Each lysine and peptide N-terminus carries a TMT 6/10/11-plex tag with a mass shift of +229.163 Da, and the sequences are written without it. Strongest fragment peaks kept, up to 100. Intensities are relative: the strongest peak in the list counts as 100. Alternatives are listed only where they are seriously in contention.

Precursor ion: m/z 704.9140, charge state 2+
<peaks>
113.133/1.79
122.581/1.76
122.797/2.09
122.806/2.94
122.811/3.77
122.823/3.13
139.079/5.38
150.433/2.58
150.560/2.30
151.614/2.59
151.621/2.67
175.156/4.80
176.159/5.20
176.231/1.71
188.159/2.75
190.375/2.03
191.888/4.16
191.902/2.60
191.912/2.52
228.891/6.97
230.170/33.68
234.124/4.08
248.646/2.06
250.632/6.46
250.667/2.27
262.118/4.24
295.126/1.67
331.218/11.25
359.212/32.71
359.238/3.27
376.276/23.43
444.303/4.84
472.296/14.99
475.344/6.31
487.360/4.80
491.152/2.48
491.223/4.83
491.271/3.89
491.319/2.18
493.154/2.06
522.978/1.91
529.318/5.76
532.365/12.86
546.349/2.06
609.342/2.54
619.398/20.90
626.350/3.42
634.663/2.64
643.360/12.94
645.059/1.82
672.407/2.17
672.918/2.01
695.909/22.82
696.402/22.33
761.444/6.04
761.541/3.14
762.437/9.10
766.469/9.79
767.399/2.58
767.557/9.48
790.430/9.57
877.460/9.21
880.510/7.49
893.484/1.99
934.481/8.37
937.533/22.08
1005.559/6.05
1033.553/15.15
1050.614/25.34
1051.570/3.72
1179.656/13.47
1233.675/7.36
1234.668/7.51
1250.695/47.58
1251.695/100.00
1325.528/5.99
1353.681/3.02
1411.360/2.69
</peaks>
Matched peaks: y1 (376.276) | y2 (475.344) | y3 (532.365) | y4 (619.398) | y5 (766.469) | y6 (880.510) | y7 (937.533) | y8 (1050.614) | b1 (359.212) | b2 (472.296) | b3 (529.318) | b4 (643.360) | b5 (790.430) | b6 (877.460) | b7 (934.481) | b8 (1033.553) | a1 (331.218) | a2 (444.303) | a5 (762.437) | a8 (1005.559) | prec-H2O²⁺ (695.909) | prec-NH3²⁺ (696.402) | NF-CO internal (234.124) | NF internal (262.118) | cleaved tag (230.170)
Match: ELGNFSGVK - 99%
PTMs: only the fixed ones | Formula: C58[13C]8H107N13[15N]2O18 | Mass error: +0.5 ppm | Matched intensity: 52% | Bonds covered: 8 of 8 | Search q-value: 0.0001 | Protein: UDP-N-acetylmuramate--L-alanine ligase (murC, A0AAX0K1A8) | Residues: 290-298 | Precursor neutral mass: 1407.813 Da | Residues the ladder does not order: none

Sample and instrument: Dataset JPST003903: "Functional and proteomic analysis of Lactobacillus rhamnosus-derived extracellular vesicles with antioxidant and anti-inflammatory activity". Sample source (organism): Lacticaseibacillus rhamnosus. The peptides result from digestion with trypsin. How were the ions fragmented? By HCD.